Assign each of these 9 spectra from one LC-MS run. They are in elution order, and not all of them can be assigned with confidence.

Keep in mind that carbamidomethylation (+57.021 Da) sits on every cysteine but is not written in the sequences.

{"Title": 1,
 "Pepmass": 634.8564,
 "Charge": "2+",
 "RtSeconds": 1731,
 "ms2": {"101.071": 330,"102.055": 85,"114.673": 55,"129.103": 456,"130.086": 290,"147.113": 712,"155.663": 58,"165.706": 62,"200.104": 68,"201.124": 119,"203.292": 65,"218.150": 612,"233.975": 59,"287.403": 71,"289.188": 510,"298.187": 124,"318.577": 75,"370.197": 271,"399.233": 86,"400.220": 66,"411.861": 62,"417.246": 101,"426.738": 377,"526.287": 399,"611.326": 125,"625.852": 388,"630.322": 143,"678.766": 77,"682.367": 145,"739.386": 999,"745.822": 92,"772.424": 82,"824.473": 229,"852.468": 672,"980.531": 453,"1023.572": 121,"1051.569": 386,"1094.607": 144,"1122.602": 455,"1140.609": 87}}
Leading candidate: [Formyl]-LRQANAGLQAAK
Match probability: 75%
Lower-ranked matches: none close
Fragment assignments:
147.113 → y1
218.150 → y2
289.188 → y3
417.246 → y4
298.187 → b2
611.326 → b5
682.367 → b6
739.386 → b7
370.197 → b7^2
852.468 → b8
426.738 → b8^2
980.531 → b9
1051.569 → b10
526.287 → b10^2
1122.602 → b11
129.103 → y1-H2O
130.086 → y1-NH3
201.124 → y2-NH3
399.233 → y4-H2O
400.220 → y4-NH3
824.473 → a8
1023.572 → a10
1094.607 → a11
625.852 → precursor-H2O^2
200.104 → internal QA
101.071 → imm. Q

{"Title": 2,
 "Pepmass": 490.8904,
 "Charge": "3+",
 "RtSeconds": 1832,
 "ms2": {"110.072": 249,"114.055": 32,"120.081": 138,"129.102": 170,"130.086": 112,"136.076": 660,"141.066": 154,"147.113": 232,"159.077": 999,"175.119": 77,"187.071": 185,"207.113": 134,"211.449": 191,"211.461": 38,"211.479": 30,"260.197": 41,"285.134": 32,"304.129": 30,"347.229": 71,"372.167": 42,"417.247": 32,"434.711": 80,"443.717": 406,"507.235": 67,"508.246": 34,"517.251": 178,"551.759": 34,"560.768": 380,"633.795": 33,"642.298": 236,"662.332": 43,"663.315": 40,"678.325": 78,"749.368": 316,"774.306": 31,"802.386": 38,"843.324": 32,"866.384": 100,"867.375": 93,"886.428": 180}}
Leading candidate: DAYSFHSDEASLK at M+1
Match probability: 99%
Lower-ranked matches: none close
Formula: C64H92N16O24; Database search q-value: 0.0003; Organism: Synechocystis sp.; Order not shown by the fragments: D1-A2, D8-A10
Fragment assignments:
147.113 → y1
260.197 → y2
347.229 → y3
662.332 → y6
749.368 → y7
886.428 → y8
443.717 → y8^2
517.251 → y9^2
560.768 → y10^2
642.298 → y11^2
187.071 → b2
129.102 → y1-H2O
130.086 → y1-NH3
434.711 → y8-H2O^2
508.246 → y9-H2O^2
551.759 → y10-H2O^2
159.077 → a2
285.134 → internal FH
372.167 → internal SFH
110.072 → imm. H
120.081 → imm. F
136.076 → imm. Y

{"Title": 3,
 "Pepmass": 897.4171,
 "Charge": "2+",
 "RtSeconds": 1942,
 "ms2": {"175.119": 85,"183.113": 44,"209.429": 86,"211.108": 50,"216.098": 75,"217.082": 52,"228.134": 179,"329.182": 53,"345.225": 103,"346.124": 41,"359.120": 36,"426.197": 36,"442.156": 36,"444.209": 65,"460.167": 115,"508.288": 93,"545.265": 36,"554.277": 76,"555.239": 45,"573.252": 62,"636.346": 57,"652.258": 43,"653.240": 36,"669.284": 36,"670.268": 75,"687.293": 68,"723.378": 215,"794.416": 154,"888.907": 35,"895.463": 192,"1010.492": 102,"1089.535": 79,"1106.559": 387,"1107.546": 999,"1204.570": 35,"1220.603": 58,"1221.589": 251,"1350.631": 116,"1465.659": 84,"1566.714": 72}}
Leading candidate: LNTDENPN[Deamidated]TASQYGIR
Match probability: 99%
Lower-ranked matches: none close
Formula: C74H116N22O30; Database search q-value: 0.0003; Organism: Synechocystis sp.; Order not shown by the fragments: L1-N2, G14-I15
Fragment assignments:
175.119 → y1
345.225 → y3
508.288 → y4
636.346 → y5
723.378 → y6
794.416 → y7
895.463 → y8
1010.492 → y9
1107.546 → y10
554.277 → y10^2
1221.589 → y11
1350.631 → y12
1465.659 → y13
1566.714 → y14
228.134 → b2
329.182 → b3
444.209 → b4
573.252 → b5
687.293 → b6
1089.535 → y10-H2O
545.265 → y10-H2O^2
1204.570 → y11-NH3
211.108 → b2-NH3
426.197 → b4-H2O
555.239 → b5-H2O
669.284 → b6-H2O
670.268 → b6-NH3
888.907 → precursor-NH3^2
216.098 → internal NT
217.082 → internal TD
346.124 → internal TDE
359.120 → internal DEN
460.167 → internal NTDE

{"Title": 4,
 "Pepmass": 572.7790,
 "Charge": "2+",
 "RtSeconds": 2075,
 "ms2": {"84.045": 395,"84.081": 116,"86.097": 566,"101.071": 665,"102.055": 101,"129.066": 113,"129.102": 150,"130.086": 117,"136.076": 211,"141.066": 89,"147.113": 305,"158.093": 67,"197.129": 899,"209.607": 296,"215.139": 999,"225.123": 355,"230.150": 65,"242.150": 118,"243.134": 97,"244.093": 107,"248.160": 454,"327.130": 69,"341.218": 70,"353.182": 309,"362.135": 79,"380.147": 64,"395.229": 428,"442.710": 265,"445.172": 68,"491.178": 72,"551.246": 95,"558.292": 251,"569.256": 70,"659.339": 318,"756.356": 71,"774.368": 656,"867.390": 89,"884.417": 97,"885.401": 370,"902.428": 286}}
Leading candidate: ELQN[Deamidated]TYFTK
Match probability: 99%
Lower-ranked matches: none close
Formula: C52H77N11O18; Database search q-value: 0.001; Organism: Synechocystis sp.; Order not shown by the fragments: E1-L2
Fragment assignments:
147.113 → y1
248.160 → y2
395.229 → y3
558.292 → y4
659.339 → y5
774.368 → y6
902.428 → y7
243.134 → b2
129.102 → y1-H2O
130.086 → y1-NH3
230.150 → y2-H2O
756.356 → y6-H2O
884.417 → y7-H2O
885.401 → y7-NH3
442.710 → y7-H2O^2
225.123 → b2-H2O
353.182 → b3-H2O
569.256 → b5-H2O
102.055 → a1
215.139 → a2
242.150 → internal LQ
244.093 → internal QN[Deamidated]
362.135 → internal N[Deamidated]TY-H2O
380.147 → internal N[Deamidated]TY
84.045 → imm. E-H2O
84.081 → imm. K-NH3
86.097 → imm. L/I
101.071 → imm. Q
136.076 → imm. Y

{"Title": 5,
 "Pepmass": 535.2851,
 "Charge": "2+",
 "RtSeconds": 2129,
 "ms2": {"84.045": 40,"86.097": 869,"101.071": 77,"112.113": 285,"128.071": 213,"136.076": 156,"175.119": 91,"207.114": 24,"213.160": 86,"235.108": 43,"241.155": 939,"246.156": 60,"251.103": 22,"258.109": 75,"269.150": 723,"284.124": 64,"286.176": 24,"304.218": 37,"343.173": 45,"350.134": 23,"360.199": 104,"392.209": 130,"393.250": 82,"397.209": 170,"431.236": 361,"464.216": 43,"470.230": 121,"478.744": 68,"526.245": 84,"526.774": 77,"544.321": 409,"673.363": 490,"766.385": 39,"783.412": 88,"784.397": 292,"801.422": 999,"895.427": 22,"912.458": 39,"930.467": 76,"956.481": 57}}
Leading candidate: [Delta:H(2)C(2)]-IEQELANAR
Match probability: 80%
Lower-ranked matches: none close
Fragment assignments:
175.119 → y1
246.156 → y2
360.199 → y3
431.236 → y4
544.321 → y5
673.363 → y6
801.422 → y7
930.467 → y8
269.150 → b2
397.209 → b3
343.173 → y3-NH3
783.412 → y7-H2O
784.397 → y7-NH3
392.209 → y7-H2O^2
912.458 → y8-H2O
112.113 → a1
241.155 → a2
526.774 → precursor-NH3^2
258.109 → internal EQ
84.045 → imm. E-H2O
86.097 → imm. L/I
101.071 → imm. Q

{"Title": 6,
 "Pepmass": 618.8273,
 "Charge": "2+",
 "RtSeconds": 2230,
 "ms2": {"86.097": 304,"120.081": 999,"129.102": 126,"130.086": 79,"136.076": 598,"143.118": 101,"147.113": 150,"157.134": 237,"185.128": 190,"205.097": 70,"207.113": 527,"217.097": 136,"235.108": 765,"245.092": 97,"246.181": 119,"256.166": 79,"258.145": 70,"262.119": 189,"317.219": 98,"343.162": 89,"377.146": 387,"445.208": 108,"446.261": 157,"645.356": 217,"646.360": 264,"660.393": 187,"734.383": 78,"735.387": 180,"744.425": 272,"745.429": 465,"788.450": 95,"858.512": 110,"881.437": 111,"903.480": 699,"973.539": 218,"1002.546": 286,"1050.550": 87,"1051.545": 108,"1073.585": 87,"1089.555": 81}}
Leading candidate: YAVN[Deamidated]QTLAEVK
Match probability: 98%
Lower-ranked matches: none close
Formula: C55H89N13O19; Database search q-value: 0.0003; Organism: Synechocystis sp.; Order not shown by the fragments: T6-L7, A8-E9
Fragment assignments:
147.113 → y1
246.181 → y2
446.261 → y4
660.393 → y6
788.450 → y7
903.480 → y8
1002.546 → y9
1073.585 → y10
235.108 → b2
129.102 → y1-H2O
130.086 → y1-NH3
217.097 → b2-H2O
207.113 → a2
157.134 → internal LA-CO
185.128 → internal LA
343.162 → internal VN[Deamidated]Q
86.097 → imm. L/I
136.076 → imm. Y

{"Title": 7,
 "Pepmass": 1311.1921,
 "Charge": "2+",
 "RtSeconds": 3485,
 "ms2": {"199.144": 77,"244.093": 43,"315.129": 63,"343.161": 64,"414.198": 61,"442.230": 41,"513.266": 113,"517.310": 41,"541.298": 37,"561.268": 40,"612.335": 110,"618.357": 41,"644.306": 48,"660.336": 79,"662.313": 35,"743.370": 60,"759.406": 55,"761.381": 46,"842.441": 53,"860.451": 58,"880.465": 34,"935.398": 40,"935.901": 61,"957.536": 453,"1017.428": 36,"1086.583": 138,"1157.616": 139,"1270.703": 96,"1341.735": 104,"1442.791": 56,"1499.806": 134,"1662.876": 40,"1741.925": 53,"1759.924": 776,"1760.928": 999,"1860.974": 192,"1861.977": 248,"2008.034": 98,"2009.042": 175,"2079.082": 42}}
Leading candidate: VVVDQAFTPYGTALAEPELTTQLR at M+2
Match probability: 99%
Lower-ranked matches: none close
Formula: C118H187N29O38; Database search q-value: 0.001; Organism: Synechocystis sp.; Order not shown by the fragments: V3-Q5, P17-L19, T21-R24
Fragment assignments:
517.310 → y4
618.357 → y5
957.536 → y8
1086.583 → y9
1157.616 → y10
1270.703 → y11
1341.735 → y12
1442.791 → y13
1499.806 → y14
1662.876 → y15
880.465 → y16^2
1860.974 → y17
2008.034 → y18
2079.082 → y19
199.144 → b2
541.298 → b5
612.335 → b6
759.406 → b7
860.451 → b8
1741.925 → y16-H2O
842.441 → b8-H2O
244.093 → internal DQ
315.129 → internal DQA
343.161 → internal VDQ
414.198 → internal VDQA
442.230 → internal VVDQ
1861.977 → y17+i
2009.042 → y18+i

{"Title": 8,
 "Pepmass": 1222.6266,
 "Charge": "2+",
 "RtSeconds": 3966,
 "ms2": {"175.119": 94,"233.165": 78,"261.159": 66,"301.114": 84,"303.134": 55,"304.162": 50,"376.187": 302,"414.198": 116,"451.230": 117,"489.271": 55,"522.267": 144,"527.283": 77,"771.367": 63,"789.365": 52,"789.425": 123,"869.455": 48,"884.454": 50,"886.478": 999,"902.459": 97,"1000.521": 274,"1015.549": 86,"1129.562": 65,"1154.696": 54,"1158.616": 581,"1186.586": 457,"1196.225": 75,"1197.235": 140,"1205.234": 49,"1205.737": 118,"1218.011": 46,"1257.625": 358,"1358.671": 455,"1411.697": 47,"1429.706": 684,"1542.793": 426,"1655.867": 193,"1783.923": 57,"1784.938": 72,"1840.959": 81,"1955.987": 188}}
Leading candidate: FLDLN[Deamidated]GQLLATAGENPPGLAFER
Match probability: 98%
Lower-ranked matches: none close
Formula: C110H170N28O35; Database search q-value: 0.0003; Order not shown by the fragments: F1-L2, P17-L19
Fragment assignments:
175.119 → y1
304.162 → y2
451.230 → y3
522.267 → y4
789.425 → y7
886.478 → y8
1000.521 → y9
1129.562 → y10
1186.586 → y11
1257.625 → y12
1358.671 → y13
1429.706 → y14
1542.793 → y15
1655.867 → y16
1783.923 → y17
1840.959 → y18
1955.987 → y19
261.159 → b2
376.187 → b3
489.271 → b4
902.459 → b8
1015.549 → b9
869.455 → y8-NH3
1411.697 → y14-H2O
771.367 → b7-H2O
884.454 → b8-H2O
233.165 → a2
301.114 → internal N[Deamidated]GQ
414.198 → internal LN[Deamidated]GQ
1784.938 → y17+i

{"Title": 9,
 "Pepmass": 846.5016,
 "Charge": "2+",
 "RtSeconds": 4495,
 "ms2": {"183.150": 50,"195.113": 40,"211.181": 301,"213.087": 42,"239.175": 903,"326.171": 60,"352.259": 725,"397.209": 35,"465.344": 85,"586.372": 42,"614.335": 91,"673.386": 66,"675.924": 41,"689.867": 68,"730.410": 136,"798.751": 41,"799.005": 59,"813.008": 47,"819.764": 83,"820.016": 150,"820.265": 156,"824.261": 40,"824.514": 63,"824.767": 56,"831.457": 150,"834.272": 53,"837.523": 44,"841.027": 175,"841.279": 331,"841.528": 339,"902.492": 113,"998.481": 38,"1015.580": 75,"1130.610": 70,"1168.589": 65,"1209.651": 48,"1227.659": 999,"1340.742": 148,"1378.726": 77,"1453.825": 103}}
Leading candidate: [Delta:H(2)C(2)]-VLILPDLATGPSQTIK
Match probability: 85%
Lower-ranked matches: none close
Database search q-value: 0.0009; Organism: Synechocystis sp.; Order not shown by the fragments: V1-L2, P11-K16
Fragment assignments:
673.386 → y6
730.410 → y7
831.457 → y8
902.492 → y9
1015.580 → y10
1130.610 → y11
1227.659 → y12
614.335 → y12^2
1340.742 → y13
1453.825 → y14
239.175 → b2
352.259 → b3
465.344 → b4
1209.651 → y12-H2O
211.181 → a2
213.087 → internal PD
326.171 → internal LPD
397.209 → internal PDLA

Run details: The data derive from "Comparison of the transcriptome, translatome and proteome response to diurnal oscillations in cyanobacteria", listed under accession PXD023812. The sample analysed here came from Synechocystis sp. PCC 6803 substr. GT-I. Recorded for this sample: strain: PCC 6803 substrain GT-I; material: cells; medium: BG-11; setting: turbidostat photobioreactor, artificial day-night light regime, 7% CO2. Proteolysis was carried out with trypsin. The peptide ions were fragmented by HCD; the mass spectrometer was Q Exactive HF.